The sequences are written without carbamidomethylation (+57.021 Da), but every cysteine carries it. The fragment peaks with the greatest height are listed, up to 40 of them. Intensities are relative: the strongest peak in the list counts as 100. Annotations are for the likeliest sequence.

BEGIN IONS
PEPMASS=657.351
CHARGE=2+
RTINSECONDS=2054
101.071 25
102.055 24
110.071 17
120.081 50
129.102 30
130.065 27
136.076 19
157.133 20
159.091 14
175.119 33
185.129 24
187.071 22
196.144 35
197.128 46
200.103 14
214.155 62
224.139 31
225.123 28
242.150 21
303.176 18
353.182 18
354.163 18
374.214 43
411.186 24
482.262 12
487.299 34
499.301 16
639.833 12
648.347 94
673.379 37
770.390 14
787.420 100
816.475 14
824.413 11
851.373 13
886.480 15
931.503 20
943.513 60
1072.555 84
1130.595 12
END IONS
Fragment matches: y1 175.119, y2 303.176, y3 374.214, y4 487.299, y5 673.379, y6 787.420, y8 943.513, y9 1072.555, b2 242.150, y6-NH3 770.390, b2-H2O 224.139, b2-NH3 225.123, b3-H2O 353.182, b3-NH3 354.163, b4-NH3 411.186, a1 101.071, a2 214.155, parent-H2O²⁺ 648.347, internal LA-CO 157.133, internal LA 185.129, internal EG 187.071, internal AQ 200.103, E immonium 102.055, W immonium 159.091
Potential peptides:
#1 QLEGVNWLAQR (very high)
Molecular formula: C58H92N18O17; Theoretical neutral mass: 1312.6888 Da; Bonds covered: 8 of 10; Observed mass: 1312.687 Da

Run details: Organism of origin: Homo sapiens. Fragmentation method: HCD.